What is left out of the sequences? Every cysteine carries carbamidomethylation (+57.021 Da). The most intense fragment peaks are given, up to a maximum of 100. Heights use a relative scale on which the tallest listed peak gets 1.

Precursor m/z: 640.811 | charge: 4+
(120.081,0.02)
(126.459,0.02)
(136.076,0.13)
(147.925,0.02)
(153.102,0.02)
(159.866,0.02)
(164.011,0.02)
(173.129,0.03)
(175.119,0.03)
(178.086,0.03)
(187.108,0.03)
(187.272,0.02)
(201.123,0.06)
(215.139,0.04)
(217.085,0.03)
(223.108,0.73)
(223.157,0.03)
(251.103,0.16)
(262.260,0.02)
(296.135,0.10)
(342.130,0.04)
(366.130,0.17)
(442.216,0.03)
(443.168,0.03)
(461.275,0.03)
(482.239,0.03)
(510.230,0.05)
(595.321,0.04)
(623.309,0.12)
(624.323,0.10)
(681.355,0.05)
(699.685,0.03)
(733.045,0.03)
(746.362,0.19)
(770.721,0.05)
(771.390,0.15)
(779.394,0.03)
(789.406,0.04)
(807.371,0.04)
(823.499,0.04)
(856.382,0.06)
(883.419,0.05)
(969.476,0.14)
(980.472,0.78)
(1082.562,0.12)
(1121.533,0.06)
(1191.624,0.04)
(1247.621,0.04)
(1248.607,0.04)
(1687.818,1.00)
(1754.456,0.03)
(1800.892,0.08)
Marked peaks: {"y_1 +R": 175.119, "y_6": 746.362, "y_7 +H": 883.419, "y_7++": 442.216, "y_8 +P": 980.472, "y_11 +GPL": 1247.621, "y_11++": 624.323, "y_15": 1687.818, "y_16 +I": 1800.892, "y_17++ +H": 969.476, "y_21+++": 770.721, "b_2 +SY": 251.103, "b_3 +D": 366.130, "a_2": 223.108, "int GTH": 296.135, "imm Y": 136.076}
Likeliest peptide: SYDVGTHIPDDLGPLPHGWEQAR
Reliability: fairly high
Calculated mass: 2559.2142 Da | Backbone bonds with an ion: 10 of 22 | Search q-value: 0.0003 | Source protein: Transcriptional coactivator YAP1-like isoform X1 (LOC113502200, A0A7E5WH23)

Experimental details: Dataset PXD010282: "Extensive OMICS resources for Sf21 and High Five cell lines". The study's record names Spodoptera frugiperda and Trichoplusia ni. Enzymatic digestion was performed using trypsin. Peaks come from MaxQuant's processed lists, in which most multiply charged fragments are given as 1+.